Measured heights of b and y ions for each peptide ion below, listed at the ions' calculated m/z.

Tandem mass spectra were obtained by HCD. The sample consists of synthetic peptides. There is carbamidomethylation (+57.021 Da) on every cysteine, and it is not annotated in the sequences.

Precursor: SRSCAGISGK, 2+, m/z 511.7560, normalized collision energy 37
147.113  0.44 y(1)+; 204.134  0.57 y(2)+; 244.140  0.05 b(2)+; 281.624  0.02 b(5)++;
291.166  0.60 y(3)+; 310.134  0.04 b(6)++; 331.172  0.03 b(3)+; 404.250  0.02 y(4)+;
410.193  0.03 b(8)++; 461.272  0.07 y(5)+; 491.203  0.07 b(4)+; 532.309  0.03 y(6)+;
562.240  0.08 b(5)+; 619.262  1.00 b(6)+; 692.340  0.03 y(7)+; 732.346  0.41 b(7)+;
779.372  0.08 y(8)+; 819.378  0.21 b(8)+; 876.399  0.18 b(9)+

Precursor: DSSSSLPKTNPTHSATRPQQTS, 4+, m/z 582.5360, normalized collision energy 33
106.050  0.31 y(1)+; 203.066  0.51 b(2)+; 207.098  0.22 y(2)+; 290.098  0.03 b(3)+;
488.246  0.03 y(9)++; 509.246  0.03 b(10)++; 556.776  0.29 y(10)++; 557.772  0.06 b(11)++;
560.267  0.08 y(5)+; 584.299  0.51 y(16)+++; 621.994  0.12 y(17)+++; 651.005  0.22 y(18)+++;
655.826  0.14 y(12)++; 680.015  0.37 y(19)+++; 707.682  0.06 b(20)+++; 709.026  0.82 y(20)+++;
712.847  0.08 y(13)++; 716.369  0.05 y(6)+; 738.037  0.09 y(21)+++; 741.365  0.08 b(21)+++;
763.371  0.20 y(14)++; 817.416  0.12 y(7)+; 827.419  0.17 y(15)++; 875.945  1.00 y(16)++;
888.453  0.22 y(8)+; 932.487  0.08 y(17)++; 975.485  0.40 y(9)+; 1112.544  0.17 y(10)+

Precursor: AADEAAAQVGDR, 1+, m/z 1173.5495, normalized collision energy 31
175.119  0.83 y(1)+; 446.236  0.10 y(4)+; 458.188  0.14 b(5)+; 529.225  0.23 b(6)+;
574.294  0.06 y(5)+; 600.262  0.17 b(7)+; 728.321  0.08 b(8)+; 787.406  0.31 y(8)+;
827.389  0.08 b(9)+; 916.448  1.00 y(9)+; 1031.475  0.10 y(10)+

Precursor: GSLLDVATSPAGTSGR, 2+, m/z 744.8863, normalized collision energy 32
175.119  0.04 y(1)+; 232.140  0.02 y(2)+; 258.145  0.19 b(3)+; 319.172  0.05 y(3)+;
371.229  0.07 b(4)+; 420.220  0.02 y(4)+; 477.242  0.05 y(5)+; 486.256  0.10 b(5)+;
548.279  0.03 y(6)+; 585.324  0.07 b(6)+; 645.331  0.63 y(7)+; 656.361  0.03 b(7)+;
732.363  0.44 y(8)+; 833.411  0.69 y(9)+; 904.448  1.00 y(10)+; 1003.517  0.32 y(11)+;
1118.544  0.47 y(12)+; 1231.628  0.07 y(13)+

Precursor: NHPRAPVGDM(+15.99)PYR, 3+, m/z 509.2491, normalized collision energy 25
175.119  0.02 y(1)+; 252.109  0.33 b(2)+; 386.714  0.03 b(7)++; 435.235  0.03 y(3)+;
472.738  0.04 b(9)++; 546.256  0.01 b(10)++; 582.270  0.04 y(4)+; 637.819  1.00 y(11)++;
754.319  0.03 y(6)+

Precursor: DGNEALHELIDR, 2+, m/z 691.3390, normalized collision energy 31
173.056  0.08 b(2)+; 175.119  0.46 y(1)+; 287.099  0.22 b(3)+; 290.146  0.16 y(2)+;
391.711  0.26 y(6)++; 403.230  0.14 y(3)+; 416.141  0.22 b(4)+; 448.253  0.09 y(7)++;
483.772  0.15 y(8)++; 487.178  0.24 b(5)+; 516.314  0.29 y(4)+; 548.293  0.10 y(9)++;
600.262  0.07 b(6)+; 605.315  0.11 y(10)++; 633.826  0.39 y(11)++; 645.357  0.49 y(5)+;
737.321  0.13 b(7)+; 782.416  1.00 y(6)+; 866.364  0.11 b(8)+; 895.500  0.50 y(7)+;
966.537  0.34 y(8)+; 979.448  0.07 b(9)+; 1092.532  0.04 b(10)+; 1095.579  0.09 y(9)+;
1207.559  0.06 b(11)+

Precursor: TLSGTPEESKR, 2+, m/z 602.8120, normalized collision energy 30
175.119  0.07 y(1)+; 215.139  0.35 b(2)+; 302.171  0.05 b(3)+; 359.193  0.01 b(4)+;
373.196  0.17 y(6)++; 390.246  0.03 y(3)+; 423.719  0.03 y(7)++; 452.230  0.04 y(8)++;
460.240  0.04 b(5)+; 495.746  0.41 y(9)++; 519.289  0.04 y(4)+; 552.288  0.08 y(10)++;
648.331  0.02 y(5)+; 745.384  0.80 y(6)+; 846.432  0.07 y(7)+; 903.453  0.22 y(8)+;
990.485  1.00 y(9)+

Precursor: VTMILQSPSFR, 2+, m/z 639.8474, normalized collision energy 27
175.119  0.05 y(1)+; 201.123  0.19 b(2)+; 332.164  0.24 b(3)+; 361.185  0.01 y(6)++;
409.219  0.04 y(3)+; 417.727  0.04 y(7)++; 445.248  0.23 b(4)+; 474.269  0.03 y(8)++;
506.272  0.28 y(4)+; 539.789  0.08 y(9)++; 558.332  0.07 b(5)+; 590.313  0.02 y(10)++;
593.304  0.58 y(5)+; 686.391  0.03 b(6)+; 721.363  0.80 y(6)+; 773.423  0.02 b(7)+;
834.447  1.00 y(7)+; 947.531  0.34 y(8)+; 1078.571  0.26 y(9)+; 1179.619  0.04 y(10)+

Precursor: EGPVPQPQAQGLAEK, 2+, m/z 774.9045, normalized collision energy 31
147.113  0.04 y(1)+; 187.071  0.05 b(2)+; 276.155  0.03 y(2)+; 284.124  0.16 b(3)+;
347.193  0.05 y(3)+; 383.193  0.08 b(4)+; 460.277  0.01 y(4)+; 471.256  0.11 y(9)++;
480.245  0.01 b(5)+; 517.298  0.09 y(5)+; 583.812  0.21 y(11)++; 608.304  0.03 b(6)+;
645.357  0.05 y(6)+; 716.394  0.10 y(7)+; 844.452  0.02 y(8)+; 941.505  1.00 y(9)+;
1069.564  0.02 y(10)+; 1166.616  0.84 y(11)+; 1265.685  0.02 y(12)+

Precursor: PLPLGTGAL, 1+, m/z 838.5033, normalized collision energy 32
203.139  0.01 y(2)+; 211.144  0.32 b(2)+; 260.160  0.02 y(3)+; 308.197  0.13 b(3)+;
361.208  0.03 y(4)+; 418.230  0.08 y(5)+; 421.281  0.08 b(4)+; 478.302  0.06 b(5)+;
531.314  0.05 y(6)+; 579.350  0.05 b(6)+; 628.366  1.00 y(7)+; 636.372  0.02 b(7)+;
707.409  0.05 b(8)+; 741.451  0.07 y(8)+

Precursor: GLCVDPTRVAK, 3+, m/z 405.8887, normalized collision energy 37
147.113  0.11 y(1)+; 159.113  0.02 y(3)++; 171.113  0.15 b(2)+; 218.150  0.05 y(2)+;
317.218  0.03 y(3)+; 331.143  0.03 b(3)+; 336.214  0.38 y(6)++; 393.727  0.05 y(7)++;
473.319  0.04 y(4)+; 574.367  0.16 y(5)+; 671.420  1.00 y(6)+; 786.447  0.19 y(7)+;
885.515  0.02 y(8)+

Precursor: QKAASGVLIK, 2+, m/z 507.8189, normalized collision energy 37
147.113  1.00 y(1)+; 257.161  0.04 b(2)+; 260.197  0.62 y(2)+; 328.198  0.09 b(3)+;
373.281  0.40 y(3)+; 399.235  0.01 b(4)+; 443.790  0.08 y(9)++; 472.349  0.04 y(4)+;
529.371  0.19 y(5)+; 543.289  0.03 b(6)+; 616.403  0.39 y(6)+; 642.357  0.06 b(7)+;
687.440  0.41 y(7)+; 755.441  0.03 b(8)+; 758.477  0.89 y(8)+; 868.525  0.01 b(9)+;
886.572  0.04 y(9)+

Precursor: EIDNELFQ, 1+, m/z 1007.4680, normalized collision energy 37
147.076  0.77 y(1)+; 243.134  0.93 b(2)+; 294.145  0.75 y(2)+; 358.161  0.33 b(3)+;
472.204  0.93 b(4)+; 601.246  1.00 b(5)+; 714.330  0.05 b(6)+

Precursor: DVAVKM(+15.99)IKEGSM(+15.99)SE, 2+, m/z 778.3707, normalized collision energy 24
286.140  1.00 b(3)+; 385.208  0.33 b(4)+; 635.805  0.33 y(11)++; 671.323  0.67 y(12)++;
720.857  0.33 y(13)++; 1043.438  0.33 y(9)+